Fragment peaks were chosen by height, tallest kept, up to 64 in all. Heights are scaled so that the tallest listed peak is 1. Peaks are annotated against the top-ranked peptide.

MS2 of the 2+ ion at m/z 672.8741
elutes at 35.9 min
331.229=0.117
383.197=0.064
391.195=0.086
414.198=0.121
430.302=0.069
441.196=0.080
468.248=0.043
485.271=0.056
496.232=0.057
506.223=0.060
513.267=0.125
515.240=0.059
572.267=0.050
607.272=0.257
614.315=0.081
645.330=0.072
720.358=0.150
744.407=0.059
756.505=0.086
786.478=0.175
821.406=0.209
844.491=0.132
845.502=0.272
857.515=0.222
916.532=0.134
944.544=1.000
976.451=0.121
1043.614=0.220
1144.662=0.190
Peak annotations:
944.544	y(9)
857.515	y(8)
1043.614	y(10)
1144.662	y(11)
786.478	y(7)
331.229	y(3)
430.302	y(4)
383.197	b(4)-H2O
Peptide: AETVSALNEVLAK (prob. 0.99)
Mods: none
Matched intensity: 47%
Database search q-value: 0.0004
Termini: one end was not made by the enzyme
Order not fixed by the main ion series: A1-E2, L7-E9, L11-K13

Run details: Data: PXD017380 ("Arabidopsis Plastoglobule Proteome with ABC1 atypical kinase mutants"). This one is from Arabidopsis thaliana. The sample: strain: Col-0; time: 2.5 weeks growth; medium: soil, 16 hour photoperiod. Proteins were proteolysed with trypsin. The instrument was Q Exactive.